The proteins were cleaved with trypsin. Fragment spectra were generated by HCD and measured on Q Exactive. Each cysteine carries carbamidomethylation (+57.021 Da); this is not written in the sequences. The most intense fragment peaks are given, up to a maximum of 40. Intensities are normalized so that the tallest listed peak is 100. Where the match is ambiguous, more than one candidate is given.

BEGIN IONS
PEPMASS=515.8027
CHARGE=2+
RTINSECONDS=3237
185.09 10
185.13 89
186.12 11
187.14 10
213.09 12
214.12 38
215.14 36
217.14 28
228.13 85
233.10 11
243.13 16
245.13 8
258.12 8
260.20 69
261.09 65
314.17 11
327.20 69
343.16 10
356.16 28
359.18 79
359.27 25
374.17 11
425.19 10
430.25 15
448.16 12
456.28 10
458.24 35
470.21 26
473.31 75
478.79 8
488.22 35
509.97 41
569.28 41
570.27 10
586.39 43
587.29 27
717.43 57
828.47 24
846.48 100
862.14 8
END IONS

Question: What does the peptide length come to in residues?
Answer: Residues: 9.

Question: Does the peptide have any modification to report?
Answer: No modification to report.

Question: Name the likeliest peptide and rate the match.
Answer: ALEMINVLK [0.99]

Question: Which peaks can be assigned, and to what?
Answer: y7 846.48; b2 185.13; MIN internal 359.18; y4 473.31; INV internal 327.20; y2 260.20; y6 717.43; y5 586.39; EMIN internal 488.22; MINV internal 458.24; LEM-H2O internal 356.16; y3 359.27; y7-H2O 828.47; LEM internal 374.17; b3 314.17; y4-NH3 456.28